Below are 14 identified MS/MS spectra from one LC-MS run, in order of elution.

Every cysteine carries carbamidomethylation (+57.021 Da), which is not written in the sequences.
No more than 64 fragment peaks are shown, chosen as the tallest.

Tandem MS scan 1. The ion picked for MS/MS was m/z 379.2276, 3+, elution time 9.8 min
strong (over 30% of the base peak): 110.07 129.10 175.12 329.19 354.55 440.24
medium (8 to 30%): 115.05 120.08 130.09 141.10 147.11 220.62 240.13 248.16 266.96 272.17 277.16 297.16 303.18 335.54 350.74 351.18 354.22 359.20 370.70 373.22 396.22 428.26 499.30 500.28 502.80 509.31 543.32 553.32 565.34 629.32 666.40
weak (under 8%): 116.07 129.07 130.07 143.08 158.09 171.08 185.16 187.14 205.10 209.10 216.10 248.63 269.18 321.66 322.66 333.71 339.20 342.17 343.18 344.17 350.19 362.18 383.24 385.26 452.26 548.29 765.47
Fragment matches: 175.12: y1 +R; 303.18: y2 +Q; 440.24: y3 +H; 220.62: y3 2+; 553.32: y4 +L; 277.16: y4 2+; 666.40: y5 +I; 333.71: y5 2+; 765.47: y6 +V; 383.24: y6 2+; 158.09: y1-NH3; 452.26: b3-H2O; 565.34: b4-H2O; 373.22: parent-H2O 3+; 110.07: H immonium
Match: QK(+114.04)VILHQR
Estimated probability: 99%
Intensity explained: 32% | Precursor neutral mass: 1134.661 Da | Order not fixed by the main ion series: Q1-K2

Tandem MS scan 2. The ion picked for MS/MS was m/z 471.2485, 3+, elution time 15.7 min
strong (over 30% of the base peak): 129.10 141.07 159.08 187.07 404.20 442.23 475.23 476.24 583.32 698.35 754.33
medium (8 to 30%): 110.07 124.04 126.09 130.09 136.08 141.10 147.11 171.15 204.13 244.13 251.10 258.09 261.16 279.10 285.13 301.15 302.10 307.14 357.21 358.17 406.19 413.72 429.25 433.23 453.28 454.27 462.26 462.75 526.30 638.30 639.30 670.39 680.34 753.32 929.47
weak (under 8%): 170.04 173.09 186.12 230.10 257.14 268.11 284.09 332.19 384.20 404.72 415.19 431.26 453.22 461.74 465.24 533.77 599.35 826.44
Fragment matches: 147.11: y1 +K; 929.47: y9; 465.24: y9 2+; 533.77: y10 2+ +H; 476.24: b9 2+; 129.10: y1-H2O; 130.09: y1-NH3; 171.15: a2; 110.07: H immonium
Match: VVFHPEGQGEGKK
Estimated probability: 90%
Intensity explained: 12% | Precursor neutral mass: 1410.724 Da | Order not fixed by the main ion series: V1-F3, P5-G9, E10-K12
Apparently also in the isolation window: GEDYAPCK (2+, m/z 470.20): 187.07: b2; 302.10: b3; 307.14: y2; 404.20: y3; 475.23: y4; 638.30: y5; 753.32: y6

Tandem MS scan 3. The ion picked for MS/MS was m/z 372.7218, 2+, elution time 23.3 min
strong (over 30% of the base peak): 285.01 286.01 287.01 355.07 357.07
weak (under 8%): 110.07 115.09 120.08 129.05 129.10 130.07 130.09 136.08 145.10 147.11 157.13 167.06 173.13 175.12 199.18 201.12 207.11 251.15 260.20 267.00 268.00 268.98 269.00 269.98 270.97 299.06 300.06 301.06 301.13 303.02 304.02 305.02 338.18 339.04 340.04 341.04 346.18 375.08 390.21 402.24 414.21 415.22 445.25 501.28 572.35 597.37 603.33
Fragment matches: 175.12: y1 +R; 402.24: y3 +LN; 572.35: y5 +GI; 145.10: a2
Match: ATGILNR
Estimated probability: 90%
Intensity explained: 2% | Precursor neutral mass: 743.429 Da | Order not fixed by the main ion series: A1-T2, G3-I4, L5-N6

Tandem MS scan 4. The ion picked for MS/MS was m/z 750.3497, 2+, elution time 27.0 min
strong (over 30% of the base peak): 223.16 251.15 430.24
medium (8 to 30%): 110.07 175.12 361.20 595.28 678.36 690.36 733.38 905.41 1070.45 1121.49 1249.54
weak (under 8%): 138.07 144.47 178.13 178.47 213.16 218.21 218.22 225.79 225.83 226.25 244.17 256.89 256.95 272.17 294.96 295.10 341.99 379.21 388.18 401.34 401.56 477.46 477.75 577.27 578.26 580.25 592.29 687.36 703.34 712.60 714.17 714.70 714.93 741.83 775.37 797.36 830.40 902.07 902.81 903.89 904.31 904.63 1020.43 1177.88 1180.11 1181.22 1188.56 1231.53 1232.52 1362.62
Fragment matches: 175.12: y1 +R; 430.24: y4 +PSA; 703.34: y7 +SAD; 905.41: y9 +MA; 1020.43: y10 +D; 1121.49: y11 +T; 1249.54: y12 +Q; 1362.62: y13 +I; 251.15: b2 +HI; 379.21: b3 +Q; 595.28: b5 +TD; 797.36: b7 +MA; 1070.45: b10 +SAD; 1231.53: y12-H2O; 1232.52: y12-NH3; 361.20: b3-H2O; 577.27: b5-H2O; 578.26: b5-NH3; 223.16: a2; 741.83: parent-NH3 2+; 110.07: H immonium
Match: HIQTDMASADPSAR
Estimated probability: 99%
Intensity explained: 65% | Precursor neutral mass: 1498.685 Da | Order not fixed by the main ion series: M6-A7, S8-D10, P11-A13

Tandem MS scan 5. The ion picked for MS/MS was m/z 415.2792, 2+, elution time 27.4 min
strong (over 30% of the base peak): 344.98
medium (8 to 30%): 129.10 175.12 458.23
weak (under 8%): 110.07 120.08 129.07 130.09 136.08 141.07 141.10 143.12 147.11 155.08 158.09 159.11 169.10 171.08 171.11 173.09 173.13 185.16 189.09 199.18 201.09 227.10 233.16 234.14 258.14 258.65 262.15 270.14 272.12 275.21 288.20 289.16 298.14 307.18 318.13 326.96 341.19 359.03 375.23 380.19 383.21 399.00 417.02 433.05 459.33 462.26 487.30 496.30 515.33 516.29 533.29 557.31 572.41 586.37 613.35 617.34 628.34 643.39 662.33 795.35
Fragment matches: 147.11: y1 +K; 275.21: y2 +K; 459.33: y4 +AI; 572.41: y5 +I; 258.14: b3 +SGL; 129.10: y1-H2O; 130.09: y1-NH3
Match: SGLIAIKK
Estimated probability: 90%
Intensity explained: 11% | Precursor neutral mass: 828.544 Da | Order not fixed by the main ion series: S1-L3, A5-I6
Apparently also in the isolation window: APEMLGGR (2+, m/z 415.71): 169.10: b2; 175.12: y1; 289.16: y3; 298.14: b3; 533.29: y5; 662.33: y6

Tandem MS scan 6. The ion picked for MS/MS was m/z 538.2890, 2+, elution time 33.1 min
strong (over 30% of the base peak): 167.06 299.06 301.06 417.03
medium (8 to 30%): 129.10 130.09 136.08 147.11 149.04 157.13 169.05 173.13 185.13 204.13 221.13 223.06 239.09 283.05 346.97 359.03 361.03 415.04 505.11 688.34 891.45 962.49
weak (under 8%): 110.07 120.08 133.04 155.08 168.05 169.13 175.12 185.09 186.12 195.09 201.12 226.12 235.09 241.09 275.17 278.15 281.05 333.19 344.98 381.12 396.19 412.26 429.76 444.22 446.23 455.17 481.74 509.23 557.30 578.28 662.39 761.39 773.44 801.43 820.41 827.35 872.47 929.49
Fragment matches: 147.11: y1 +K; 333.19: y2 +W; 578.28: y4 +NM; 820.41: y5 +K(+114.04); 891.45: y6 +A; 446.23: y6 2+; 962.49: y7 +A; 481.74: y7 2+; 185.13: b2 +LA; 129.10: y1-H2O; 130.09: y1-NH3; 157.13: a2
Match: LAAK(+114.04)NMWK
Estimated probability: 99%
Intensity explained: 20% | Precursor neutral mass: 1074.563 Da | Order not fixed by the main ion series: N5-M6

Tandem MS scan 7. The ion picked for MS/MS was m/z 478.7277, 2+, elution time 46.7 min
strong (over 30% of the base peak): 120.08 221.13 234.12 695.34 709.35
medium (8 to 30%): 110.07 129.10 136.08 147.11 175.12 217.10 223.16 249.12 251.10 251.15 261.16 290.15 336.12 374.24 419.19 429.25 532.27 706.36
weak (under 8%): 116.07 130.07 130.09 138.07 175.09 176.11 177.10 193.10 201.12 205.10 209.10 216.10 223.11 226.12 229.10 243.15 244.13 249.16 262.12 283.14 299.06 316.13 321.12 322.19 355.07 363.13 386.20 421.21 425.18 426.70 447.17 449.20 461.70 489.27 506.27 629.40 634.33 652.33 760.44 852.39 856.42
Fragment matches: 175.12: y1 +R; 290.15: y2 +D; 419.19: y3 +E; 532.27: y4 +I; 695.34: y5 +Y; 262.12: b2 +NF; 425.18: b3 +Y; 234.12: a2; 120.08: F immonium; 136.08: Y immonium
Match: NFYIEDR
Estimated probability: 99%
Intensity explained: 31% | Precursor neutral mass: 955.441 Da | Order not fixed by the main ion series: N1-F2
Apparently also in the isolation window: TFGYDINK (2+, m/z 479.24): 147.11: y1; 249.12: b2; 261.16: y2; 374.24: y3; 489.27: y4; 652.33: y5; 709.35: y6; 856.42: y7

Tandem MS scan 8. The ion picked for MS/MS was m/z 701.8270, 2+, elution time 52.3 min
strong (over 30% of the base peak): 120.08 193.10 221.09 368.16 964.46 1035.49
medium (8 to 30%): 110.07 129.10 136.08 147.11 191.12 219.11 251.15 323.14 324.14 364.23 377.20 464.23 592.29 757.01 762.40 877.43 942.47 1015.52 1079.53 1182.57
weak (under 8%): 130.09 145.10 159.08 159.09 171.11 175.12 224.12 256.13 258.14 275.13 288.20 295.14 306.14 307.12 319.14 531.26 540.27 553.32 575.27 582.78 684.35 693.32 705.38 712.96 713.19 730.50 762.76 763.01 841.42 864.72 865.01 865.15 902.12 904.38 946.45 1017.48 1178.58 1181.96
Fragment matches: 147.11: y1 +K; 377.20: y3 +TE; 464.23: y4 +S; 592.29: y5 +Q; 705.38: y6 +L; 762.40: y7 +G; 877.43: y8 +D; 964.46: y9 +S; 1035.49: y10 +A; 1182.57: y11 +F; 221.09: b2 +GY; 368.16: b3 +F; 129.10: y1-H2O; 130.09: y1-NH3; 258.14: y2-H2O; 575.27: y5-NH3; 946.45: y9-H2O; 1017.48: y10-H2O; 582.78: y11-H2O 2+; 193.10: a2; 159.08: internal AS; 171.11: internal GL; 191.12: internal FA-CO; 219.11: internal FA; 306.14: internal FAS; 120.08: F immonium; 136.08: Y immonium
Match: GYFASDGLQSTEK
Estimated probability: 99%
Intensity explained: 70% | Precursor neutral mass: 1401.639 Da | Order not fixed by the main ion series: G1-Y2, T11-E12

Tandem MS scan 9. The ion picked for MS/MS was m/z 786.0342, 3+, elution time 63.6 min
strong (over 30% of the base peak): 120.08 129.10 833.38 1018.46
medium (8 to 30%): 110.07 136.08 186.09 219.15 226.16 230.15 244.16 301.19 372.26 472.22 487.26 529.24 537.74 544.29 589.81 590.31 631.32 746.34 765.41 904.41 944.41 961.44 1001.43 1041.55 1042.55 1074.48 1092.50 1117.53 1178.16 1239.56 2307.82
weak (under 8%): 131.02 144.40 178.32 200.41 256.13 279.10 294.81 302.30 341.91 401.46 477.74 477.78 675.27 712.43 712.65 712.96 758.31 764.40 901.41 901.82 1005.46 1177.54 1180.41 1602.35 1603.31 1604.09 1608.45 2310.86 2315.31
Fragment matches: 244.16: y2 +PK; 301.19: y3 +G; 487.26: y4 +W; 544.29: y5 +G; 631.32: y6 +S; 746.34: y7 +D; 833.38: y8 +S; 961.44: y9 +Q; 1018.46: y10 +G; 1117.53: y11 +V; 230.15: b2 +TK; 904.41: b9; 1005.46: b10 +T; 1092.50: b11 +S; 1239.56: b12 +F; 129.10: y1-H2O; 226.16: y2-H2O; 944.41: y9-NH3; 472.22: y9-H2O 2+; 1001.43: y10-NH3; 1074.48: b11-H2O; 537.74: b11-H2O 2+; 186.09: internal GQ; 120.08: F immonium; 136.08: Y immonium
Match: TKPNGYGGETSFVGQSDSGWGPK
Estimated probability: 99%
Intensity explained: 64% | Precursor neutral mass: 2355.081 Da | Order not fixed by the main ion series: T1-K2, P3-E9, P22-K23

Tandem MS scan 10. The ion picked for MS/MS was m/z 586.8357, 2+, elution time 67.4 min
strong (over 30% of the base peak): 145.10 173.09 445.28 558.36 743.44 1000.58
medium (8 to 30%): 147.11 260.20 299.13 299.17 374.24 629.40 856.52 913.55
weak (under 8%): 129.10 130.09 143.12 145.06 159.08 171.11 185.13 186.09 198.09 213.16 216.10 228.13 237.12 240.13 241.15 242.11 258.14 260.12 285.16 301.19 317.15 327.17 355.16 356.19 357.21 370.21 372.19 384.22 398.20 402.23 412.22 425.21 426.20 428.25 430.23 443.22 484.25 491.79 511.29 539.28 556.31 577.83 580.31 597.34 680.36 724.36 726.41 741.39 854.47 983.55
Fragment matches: 147.11: y1 +K; 260.20: y2 +I; 374.24: y3 +N; 445.28: y4 +A; 558.36: y5 +L; 629.40: y6 +A; 743.44: y7 +N; 856.52: y8 +L; 913.55: y9 +G; 1000.58: y10 +S; 173.09: b2 +TA; 260.12: b3 +S; 317.15: b4 +G; 430.23: b5 +L; 129.10: y1-H2O; 130.09: y1-NH3; 357.21: y3-NH3; 428.25: y4-NH3; 726.41: y7-NH3; 983.55: y10-NH3; 491.79: y10-H2O 2+; 242.11: b3-H2O; 299.13: b4-H2O; 412.22: b5-H2O; 145.10: a2; 402.23: a5; 577.83: parent-H2O 2+; 143.12: internal GL-CO; 145.06: internal SG; 159.08: internal AS; 171.11: internal GL; 185.13: internal AL; 186.09: internal NA; 198.09: internal ASG-H2O; 216.10: internal ASG; 228.13: internal LN; 240.13: internal SGL-H2O; 258.14: internal SGL; 285.16: internal GLN; 299.17: internal LNA; 356.19: internal GLNA; 370.21: internal NALA; 372.19: internal SGLN
Match: TASGLNALANIK
Estimated probability: 99%
Intensity explained: 89% | Precursor neutral mass: 1171.657 Da | Order not fixed by the main ion series: T1-A2

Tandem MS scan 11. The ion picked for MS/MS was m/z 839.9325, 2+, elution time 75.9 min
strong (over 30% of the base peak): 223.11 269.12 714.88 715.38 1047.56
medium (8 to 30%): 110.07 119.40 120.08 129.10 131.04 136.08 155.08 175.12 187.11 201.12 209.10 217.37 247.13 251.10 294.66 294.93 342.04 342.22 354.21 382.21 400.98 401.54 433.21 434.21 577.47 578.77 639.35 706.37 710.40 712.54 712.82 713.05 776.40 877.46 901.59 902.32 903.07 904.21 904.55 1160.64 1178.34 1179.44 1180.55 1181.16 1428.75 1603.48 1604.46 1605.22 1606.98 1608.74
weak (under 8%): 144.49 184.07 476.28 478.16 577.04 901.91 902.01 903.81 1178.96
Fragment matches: 175.12: y1 +R; 476.28: y4 +LTS; 639.35: y5 +Y; 776.40: y6 +H; 877.46: y7 +T; 1047.56: y9 +GI; 1160.64: y10 +I; 1428.75: y13 +PGN; 714.88: y13 2+; 251.10: b2 +SY; 706.37: y13-NH3 2+; 223.11: a2; 269.12: internal PGN; 382.21: internal PGNI; 110.07: H immonium; 136.08: Y immonium; 715.38: y13 2+ M+1
Match: SYPGNIGITHYLTSR
Estimated probability: 99%
Intensity explained: 52% | Precursor neutral mass: 1677.850 Da | Order not fixed by the main ion series: S1-Y2, P3-N5, G7-I8, L12-S14

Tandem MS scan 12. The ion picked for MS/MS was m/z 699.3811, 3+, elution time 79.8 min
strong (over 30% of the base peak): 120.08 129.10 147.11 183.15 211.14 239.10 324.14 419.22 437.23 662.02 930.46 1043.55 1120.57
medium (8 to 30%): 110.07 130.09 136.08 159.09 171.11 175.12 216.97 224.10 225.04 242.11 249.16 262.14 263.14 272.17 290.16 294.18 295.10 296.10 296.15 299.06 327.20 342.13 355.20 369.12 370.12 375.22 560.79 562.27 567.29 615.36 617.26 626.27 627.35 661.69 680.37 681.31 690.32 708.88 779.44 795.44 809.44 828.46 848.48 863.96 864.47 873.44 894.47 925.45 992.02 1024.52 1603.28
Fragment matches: 147.11: y1 +K; 294.18: y2 +F; 567.29: y4 +SW; 680.37: y5 +I; 779.44: y6 +V; 894.47: y7 +D; 1120.57: y9 +PE; 560.79: y9 2+; 795.44: y12 2+ +K(+114.04)VK; 863.96: y13 2+ +H; 992.02: y16 2+ +GAQ; 661.69: y16 3+; 171.11: b2 +IG; 848.48: b7; 708.88: b12 2+; 129.10: y1-H2O; 130.09: y1-NH3; 342.13: internal PED; 110.07: H immonium; 120.08: F immonium; 159.09: W immonium; 662.02: y16 3+ M+1; 864.47: y13 2+ M+1
Match: IGAQHK(+114.04)VKPEDVISWFK
Estimated probability: 98%
Intensity explained: 36% | Precursor neutral mass: 2095.121 Da | Order not fixed by the main ion series: A3-Q4, K6-V7, P9-E10, S14-W15
Apparently also in the isolation window: GSPIIGEEPFVPR (2+, m/z 699.38): 175.12: y1; 242.11: b3; 272.17: y2; 355.20: b4; 615.36: y5; 873.44: y7; 930.46: y8; 1043.55: y9

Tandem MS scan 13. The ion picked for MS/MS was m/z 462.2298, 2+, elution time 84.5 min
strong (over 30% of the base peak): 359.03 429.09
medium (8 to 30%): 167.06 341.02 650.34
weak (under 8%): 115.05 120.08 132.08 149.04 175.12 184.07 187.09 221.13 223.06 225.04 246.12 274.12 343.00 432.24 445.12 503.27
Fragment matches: 175.12: y1 +R; 432.24: y3 +AW; 503.27: y4 +A; 650.34: y5 +F; 274.12: b2 +SW; 246.12: a2; 120.08: F immonium
Match: SWFAAWR
Estimated probability: 90%
Intensity explained: 14% | Precursor neutral mass: 922.445 Da | Order not fixed by the main ion series: S1-W2, A5-W6

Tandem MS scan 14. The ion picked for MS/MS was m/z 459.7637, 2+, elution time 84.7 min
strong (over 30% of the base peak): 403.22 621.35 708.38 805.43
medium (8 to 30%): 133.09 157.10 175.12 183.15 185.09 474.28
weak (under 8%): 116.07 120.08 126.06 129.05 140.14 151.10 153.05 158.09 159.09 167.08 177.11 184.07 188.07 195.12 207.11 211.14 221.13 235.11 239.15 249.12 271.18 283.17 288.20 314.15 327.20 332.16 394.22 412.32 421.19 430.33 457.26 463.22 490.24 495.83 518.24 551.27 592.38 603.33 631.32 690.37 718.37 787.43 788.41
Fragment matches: 175.12: y1 +R; 288.20: y2 +L; 474.28: y3 +W; 621.35: y4 +F; 708.38: y5 +S; 805.43: y6 +P; 403.22: y6 2+; 211.14: b2 +IP; 631.32: b5 +SFW; 158.09: y1-NH3; 271.18: y2-NH3; 457.26: y3-NH3; 690.37: y5-H2O; 787.43: y6-H2O; 788.41: y6-NH3; 394.22: y6-H2O 2+; 183.15: a2; 603.33: a5; 157.10: internal PS-CO; 167.08: internal PS-H2O; 185.09: internal PS; 207.11: internal SF-CO; 235.11: internal SF; 314.15: internal PSF-H2O; 332.16: internal PSF; 421.19: internal SFW; 518.24: internal PSFW; 120.08: F immonium; 159.09: W immonium
Match: IPSFWLR
Estimated probability: 99%
Intensity explained: 87% | Precursor neutral mass: 917.513 Da | Order not fixed by the main ion series: none

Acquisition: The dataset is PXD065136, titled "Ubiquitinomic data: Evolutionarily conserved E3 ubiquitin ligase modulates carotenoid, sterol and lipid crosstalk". Species: Phaffia rhodozyma. Conditions of this sample: strain: CBS 6938; material: cells; time: 12 h culture; extract: K-ε-GG ubiquitin remnant peptide enrichment. The protease here was trypsin. The measurements used Q Exactive HF-X as the mass spectrometer and HCD for fragmentation.